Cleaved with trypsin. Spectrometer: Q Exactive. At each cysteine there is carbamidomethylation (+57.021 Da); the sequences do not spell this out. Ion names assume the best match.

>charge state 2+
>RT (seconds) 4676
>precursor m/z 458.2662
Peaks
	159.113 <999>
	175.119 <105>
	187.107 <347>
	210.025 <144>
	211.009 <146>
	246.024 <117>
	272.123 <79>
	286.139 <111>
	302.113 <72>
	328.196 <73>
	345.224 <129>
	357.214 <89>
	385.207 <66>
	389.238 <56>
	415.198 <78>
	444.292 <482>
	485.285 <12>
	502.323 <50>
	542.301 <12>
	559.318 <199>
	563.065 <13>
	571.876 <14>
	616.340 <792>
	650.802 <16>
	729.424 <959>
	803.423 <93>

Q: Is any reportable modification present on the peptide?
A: None to report.

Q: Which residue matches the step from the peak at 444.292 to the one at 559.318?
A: Between the peaks lies a gap of 115.026, matching aspartate (D), for which the residue mass is 115.027.

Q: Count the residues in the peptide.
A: The peptide has 9 residues.

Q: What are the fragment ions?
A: {"175.119": "y1 +R", "345.224": "y3 +LG", "444.292": "y4 +V", "559.318": "y5 +D", "616.340": "y6 +G", "729.424": "y7 +L", "187.107": "b2 +SV", "357.214": "b4 +LG", "328.196": "y3-NH3", "159.113": "a2", "272.123": "int GDV", "286.139": "int LGD", "385.207": "int VLGD"}

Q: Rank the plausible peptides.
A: SVLGDVLGR (99%)

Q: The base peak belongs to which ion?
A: m/z 159.113 = a2; the first 2 residues (SV), charge 1+, minus CO.